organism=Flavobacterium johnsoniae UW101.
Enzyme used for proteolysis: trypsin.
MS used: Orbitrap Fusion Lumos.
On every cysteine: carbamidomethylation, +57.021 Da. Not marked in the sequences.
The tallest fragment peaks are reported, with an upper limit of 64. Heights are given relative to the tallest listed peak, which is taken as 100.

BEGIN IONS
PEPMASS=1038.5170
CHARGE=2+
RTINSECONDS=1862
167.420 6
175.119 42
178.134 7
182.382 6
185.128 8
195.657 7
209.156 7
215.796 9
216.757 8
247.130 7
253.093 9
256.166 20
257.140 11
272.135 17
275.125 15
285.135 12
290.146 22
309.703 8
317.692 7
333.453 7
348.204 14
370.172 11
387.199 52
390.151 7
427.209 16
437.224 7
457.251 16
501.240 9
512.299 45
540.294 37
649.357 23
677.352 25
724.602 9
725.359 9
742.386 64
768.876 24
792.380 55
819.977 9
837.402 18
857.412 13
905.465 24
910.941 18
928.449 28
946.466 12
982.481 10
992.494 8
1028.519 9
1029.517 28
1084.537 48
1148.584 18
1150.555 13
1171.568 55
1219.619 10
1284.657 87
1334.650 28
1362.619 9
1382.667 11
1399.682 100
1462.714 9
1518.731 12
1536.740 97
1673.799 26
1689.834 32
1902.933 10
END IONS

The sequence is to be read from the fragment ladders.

For the precursor at m/z 1038.5170 in charge state 2+, the neutral mass is 2075.019 Da.

y ions in order from the C-terminus, measured from water plus a proton (19.018):
y1 175.119: +156.101 = R
y2 290.146: +115.027 = D
y3 387.199: +97.053 = P
y4 501.240: +114.041 = N
y6 742.386: +241.146 = a mass that would fit L/I + Q
y7 857.412: +115.026 = D
y8 928.449: +71.037 = A
y? 1084.537: +156.088 = a mass that would fit R, or G + V
y? 1171.568: +87.031 = S
y? 1284.657: +113.089 = L/I
y? 1399.682: +115.025 = D
y? 1536.740: +137.058 = H
y? 1673.799: +137.059 = H
Last y ion to MH+: 402.23 = a gap, not read here

The b series goes from the N-terminus, and its starting value is a proton (1.007):
b2 185.128: +184.121 = a mass that would fit A + L/I
b3 256.166: +71.038 = A
b5 540.294: +284.128 = a mass that would fit F + H
b6 677.352: +137.058 = H
b7 792.380: +115.028 = D
b8 905.465: +113.085 = L/I
b9 992.494: +87.029 = S
b? 1148.584: +156.090 = a mass that would fit R, or G + V
b? 1219.619: +71.035 = A
b? 1334.650: +115.031 = D
b? 1462.714: +128.064 = Q
b? 1689.834: +227.120 = a mass that would fit A + R, or L/I + N, or Q + V
How far from the last b ion to MH+ minus water? 368.18 = a gap, not read here

b 256.166 plus y 1673.799 differs from the neutral mass plus two protons by 147.07 = F
b 1462.714 plus y 501.240 differs from the neutral mass plus two protons by 113.08 = L/I

The steps fix [184.121]AFHHDLS[156.090]ADQLNPDR, where a mass stands for residues that they leave open. Each L may be isoleucine.

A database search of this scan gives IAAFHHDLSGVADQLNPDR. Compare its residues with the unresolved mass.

IA accounts for the 184.121 gap (calc. 184.121).
GV accounts for the 156.090 gap (calc. 156.090).
Calculated mass 2075.018 Da; observed 2075.019 Da.

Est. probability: 0.99
Annotation:
mz,ion
175.119,y1+
290.146,y2+
387.199,y3+
501.240,y4+
742.386,y6+
857.412,y7+
928.449,y8+
1084.537,y10+
1171.568,y11+
1284.657,y12+
1399.682,y13+
1536.740,y14+
768.876,y14++
1673.799,y15+
837.402,y15++
910.941,y16++
185.128,b2+
256.166,b3+
540.294,b5+
677.352,b6+
792.380,b7+
905.465,b8+
992.494,b9+
1148.584,b11+
1219.619,b12+
1334.650,b13+
1462.714,b14+
1689.834,b16+
272.135,y2-H2O+
370.172,y3-NH3+
725.359,y6-NH3+
1382.667,y13-NH3+
1518.731,y14-H2O+
512.299,a5+
649.357,a6+
1029.517,prec-H2O++
247.130,int(HH-CO)
253.093,int(HD)
257.140,int(FH-CO)
275.125,int(HH)
285.135,int(FH)
390.151,int(HHD)
427.209,int(AAFH)